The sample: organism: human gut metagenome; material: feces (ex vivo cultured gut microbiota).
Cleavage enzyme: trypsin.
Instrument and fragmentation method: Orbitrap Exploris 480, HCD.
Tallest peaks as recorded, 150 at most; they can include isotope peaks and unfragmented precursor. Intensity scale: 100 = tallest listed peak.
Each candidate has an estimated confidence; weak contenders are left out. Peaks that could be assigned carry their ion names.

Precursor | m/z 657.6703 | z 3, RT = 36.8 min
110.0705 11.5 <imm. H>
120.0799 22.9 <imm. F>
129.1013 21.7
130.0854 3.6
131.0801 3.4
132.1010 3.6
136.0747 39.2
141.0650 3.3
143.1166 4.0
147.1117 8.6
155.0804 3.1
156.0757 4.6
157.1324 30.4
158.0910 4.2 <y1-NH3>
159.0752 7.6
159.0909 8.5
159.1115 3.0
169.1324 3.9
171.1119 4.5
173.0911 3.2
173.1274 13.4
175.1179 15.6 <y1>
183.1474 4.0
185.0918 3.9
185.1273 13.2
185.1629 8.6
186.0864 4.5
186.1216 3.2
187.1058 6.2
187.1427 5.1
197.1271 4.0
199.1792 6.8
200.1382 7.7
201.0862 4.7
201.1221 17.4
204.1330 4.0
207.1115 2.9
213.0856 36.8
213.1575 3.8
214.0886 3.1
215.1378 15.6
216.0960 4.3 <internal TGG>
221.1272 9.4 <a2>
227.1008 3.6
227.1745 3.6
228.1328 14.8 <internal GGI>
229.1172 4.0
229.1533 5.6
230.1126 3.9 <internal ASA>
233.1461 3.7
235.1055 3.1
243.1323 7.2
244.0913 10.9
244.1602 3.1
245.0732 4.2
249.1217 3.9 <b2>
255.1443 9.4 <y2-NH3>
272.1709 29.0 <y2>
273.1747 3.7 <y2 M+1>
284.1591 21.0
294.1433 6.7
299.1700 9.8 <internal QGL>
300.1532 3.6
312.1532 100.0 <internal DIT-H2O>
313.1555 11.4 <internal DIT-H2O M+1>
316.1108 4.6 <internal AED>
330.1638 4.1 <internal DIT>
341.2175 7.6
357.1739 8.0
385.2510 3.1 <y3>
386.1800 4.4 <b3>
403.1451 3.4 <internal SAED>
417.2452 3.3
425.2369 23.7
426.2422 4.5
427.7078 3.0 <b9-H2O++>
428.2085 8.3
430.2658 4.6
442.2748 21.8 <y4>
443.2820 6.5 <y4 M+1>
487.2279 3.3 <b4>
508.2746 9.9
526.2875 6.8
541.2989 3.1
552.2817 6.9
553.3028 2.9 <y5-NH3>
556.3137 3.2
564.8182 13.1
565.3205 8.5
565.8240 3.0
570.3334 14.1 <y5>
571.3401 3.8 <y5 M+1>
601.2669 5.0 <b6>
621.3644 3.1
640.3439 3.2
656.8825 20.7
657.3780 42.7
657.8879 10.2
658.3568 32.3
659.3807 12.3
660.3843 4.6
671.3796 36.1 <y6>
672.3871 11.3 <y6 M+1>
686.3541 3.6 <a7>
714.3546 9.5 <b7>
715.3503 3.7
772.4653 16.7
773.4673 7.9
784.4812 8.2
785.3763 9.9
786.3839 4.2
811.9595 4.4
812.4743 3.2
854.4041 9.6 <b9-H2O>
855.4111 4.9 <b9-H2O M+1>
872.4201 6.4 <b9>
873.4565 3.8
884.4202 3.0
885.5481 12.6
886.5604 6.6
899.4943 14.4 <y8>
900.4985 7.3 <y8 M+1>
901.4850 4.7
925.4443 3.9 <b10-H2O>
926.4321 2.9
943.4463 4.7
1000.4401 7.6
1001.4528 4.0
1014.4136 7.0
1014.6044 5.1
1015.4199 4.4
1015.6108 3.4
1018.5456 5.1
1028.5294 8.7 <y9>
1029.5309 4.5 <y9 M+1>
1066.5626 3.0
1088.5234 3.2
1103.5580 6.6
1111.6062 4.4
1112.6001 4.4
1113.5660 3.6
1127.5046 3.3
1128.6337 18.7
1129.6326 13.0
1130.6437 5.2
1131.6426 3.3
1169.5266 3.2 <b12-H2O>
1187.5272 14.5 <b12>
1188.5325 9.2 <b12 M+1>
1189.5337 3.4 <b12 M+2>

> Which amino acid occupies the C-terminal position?
Arginine, R.

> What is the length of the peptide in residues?
19 residues long.

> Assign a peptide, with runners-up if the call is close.
TFHTGGIASAEDITQGLPR, 0.99

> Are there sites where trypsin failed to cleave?
No site was missed.

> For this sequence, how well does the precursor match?
theoretical_mz=657.6692; error=+1.7 ppm.

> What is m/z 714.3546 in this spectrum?
m/z 714.3546 is identified as b7, representing the first 7 residues (TFHTGGI), charge 1+.